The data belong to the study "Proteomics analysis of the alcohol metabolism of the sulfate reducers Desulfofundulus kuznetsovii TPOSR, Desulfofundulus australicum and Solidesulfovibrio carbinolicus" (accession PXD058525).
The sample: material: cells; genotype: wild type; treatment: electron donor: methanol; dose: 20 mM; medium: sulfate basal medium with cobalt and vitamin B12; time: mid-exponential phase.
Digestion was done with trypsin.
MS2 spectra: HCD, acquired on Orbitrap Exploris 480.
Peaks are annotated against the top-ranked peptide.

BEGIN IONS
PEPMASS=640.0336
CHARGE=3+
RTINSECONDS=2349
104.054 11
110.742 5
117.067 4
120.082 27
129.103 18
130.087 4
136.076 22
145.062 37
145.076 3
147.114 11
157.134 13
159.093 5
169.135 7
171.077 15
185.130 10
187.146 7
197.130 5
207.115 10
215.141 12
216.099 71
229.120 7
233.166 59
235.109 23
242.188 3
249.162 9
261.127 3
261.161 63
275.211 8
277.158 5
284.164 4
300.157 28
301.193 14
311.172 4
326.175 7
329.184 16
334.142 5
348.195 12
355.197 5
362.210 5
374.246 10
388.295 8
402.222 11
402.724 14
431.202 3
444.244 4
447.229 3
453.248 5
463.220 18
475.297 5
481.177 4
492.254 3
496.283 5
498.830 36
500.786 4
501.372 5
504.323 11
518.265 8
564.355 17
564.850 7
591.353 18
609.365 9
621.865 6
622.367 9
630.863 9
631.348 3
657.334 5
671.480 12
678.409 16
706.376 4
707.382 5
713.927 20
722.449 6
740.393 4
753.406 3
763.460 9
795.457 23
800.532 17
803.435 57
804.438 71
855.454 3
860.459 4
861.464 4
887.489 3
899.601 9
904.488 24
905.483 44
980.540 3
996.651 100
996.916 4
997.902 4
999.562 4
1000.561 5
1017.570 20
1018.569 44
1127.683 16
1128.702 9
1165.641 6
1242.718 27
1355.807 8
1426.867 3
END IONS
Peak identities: 104.054 (imm. M) | 117.067 (a2) | 129.103 (y1-H2O) | 130.087 (y1-NH3) | 136.076 (imm. Y) | 145.062 (b2) | 147.114 (y1) | 216.099 (b3) | 275.211 (y2) | 300.157 (internal ALD) | 311.172 (b4-H2O) | 326.175 (internal PVE) | 329.184 (b4) | 348.195 (internal ALY) | 388.295 (y3) | 431.202 (internal ALDM) | 463.220 (internal YALD) | 492.254 (b5) | 496.283 (internal PVEGL) | 498.830 (y9^2+) | 564.355 (y10^2+) | 609.365 (internal PVEGLI) | 621.865 (y11^2+) | 622.367 (y11^2+ 13C) | 671.480 (y6) | 678.409 (y12^2+) | 713.927 (y13^2+) | 795.457 (y14^2+) | 800.532 (y7) | 899.601 (y8) | 996.651 (y9) | 1127.683 (y10) | 1242.718 (y11) | 1355.807 (y12)
Assignment: SGALYALDMPVEGLIIKK (firm)
Formula: C88H148N20O25S
Monoisotopic mass: 1917.0645 Da
Precursor mass error: +7.5 ppm
Share of listed intensity explained: 44%
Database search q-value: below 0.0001